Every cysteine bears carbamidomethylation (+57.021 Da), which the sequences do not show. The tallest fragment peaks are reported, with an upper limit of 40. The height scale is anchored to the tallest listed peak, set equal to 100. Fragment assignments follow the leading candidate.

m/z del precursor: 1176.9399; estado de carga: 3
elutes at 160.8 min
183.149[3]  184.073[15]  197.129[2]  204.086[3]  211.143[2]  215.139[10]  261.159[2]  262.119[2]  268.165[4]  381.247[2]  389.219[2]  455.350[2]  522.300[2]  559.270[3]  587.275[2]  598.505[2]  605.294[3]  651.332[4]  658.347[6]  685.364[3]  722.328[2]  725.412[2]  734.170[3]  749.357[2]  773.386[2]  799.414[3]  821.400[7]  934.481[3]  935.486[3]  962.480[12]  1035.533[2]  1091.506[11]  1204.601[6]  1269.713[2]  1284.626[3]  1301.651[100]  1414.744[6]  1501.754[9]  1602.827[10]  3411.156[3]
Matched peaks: 1301.651 (y_10) | 962.480 (y_7) | 1091.506 (y_8) | 215.139 (int LT) | 1602.827 (y_13) | 1501.754 (y_12) | 821.400 (b_7) | 1414.744 (y_11) | 1204.601 (y_9) | 658.347 (b_6) | 651.332 (y_10++) | 799.414 (y_6) | 685.364 (y_5) | 935.486 (b_8 isotope) | 934.481 (b_8) | 1284.626 (y_10-NH3) | 197.129 (int LT-H2O) | 262.119 (int NF) | 389.219 (int FLQ) | 261.159 (int FL) | 211.143 (b_2-NH3) | 1035.533 (b_9) | 522.300 (y_4)
Sequences that fit:
1. VKDSDLYLTENFLQFLTSLPLEYNYALYR (0.99)
Error: +3.2 ppm
Share of listed intensity explained: 79%
Bonds covered: 14 of 28
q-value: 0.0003
Source protein: Complement component C6 (CO6, C0H9G0)
Taxon: Salmo salar
Residues whose order the peaks leave open: V1-L6, E10-L16, A26-R29

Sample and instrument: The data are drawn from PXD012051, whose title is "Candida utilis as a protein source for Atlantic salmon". The sample analysed here came from Salmo salar. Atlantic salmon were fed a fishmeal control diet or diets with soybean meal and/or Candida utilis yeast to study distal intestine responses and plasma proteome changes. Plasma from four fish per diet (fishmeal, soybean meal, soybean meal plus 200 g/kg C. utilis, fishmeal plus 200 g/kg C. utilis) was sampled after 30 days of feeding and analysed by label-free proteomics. Sample conditions: material: blood plasma. Peptides were generated by digestion with trypsin. The instrument used was Q Exactive.